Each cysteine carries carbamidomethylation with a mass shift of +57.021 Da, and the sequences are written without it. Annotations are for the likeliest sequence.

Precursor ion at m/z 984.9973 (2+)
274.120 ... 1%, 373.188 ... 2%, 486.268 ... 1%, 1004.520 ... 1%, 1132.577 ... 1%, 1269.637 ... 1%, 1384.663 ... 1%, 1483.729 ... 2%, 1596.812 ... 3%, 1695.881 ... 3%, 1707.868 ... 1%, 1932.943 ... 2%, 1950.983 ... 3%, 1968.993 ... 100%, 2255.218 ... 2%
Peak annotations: 1004.520 -> y7+, 1132.577 -> y8+ +Q, 1269.637 -> y9+ +H, 1384.663 -> y10+ +D, 1483.729 -> y11+ +V, 1596.812 -> y12+ +L, 1695.881 -> y13+ +V, 274.120 -> b2+ +SW, 373.188 -> b3+ +V, 486.268 -> b4+ +L, 1968.993 -> p+
Ranking:
1) SWVLVDHQYNIYLYR [fairly high]
Chemical formula: C94H133N23O24 | Precursor mass error: -4.7 ppm | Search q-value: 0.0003 | Taxon: Mus musculus | Precursor neutral mass: 1967.980 Da | Residues whose order the peaks leave open: S1-W2, Y9-R15

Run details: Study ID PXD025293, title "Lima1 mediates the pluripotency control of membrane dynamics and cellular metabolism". Sample source (organism): Mus musculus. The sample: treatment: proximity-dependent biotinylation of Lima1 interactors; extract: anti-biotin antibody enrichment of biotinylated peptides. Proteins were proteolysed with trypsin. The mass spectrometer was timsTOF Pro. These are deconvoluted peaks, so an ion of higher charge, the precursor included, can appear at its 1+ m/z.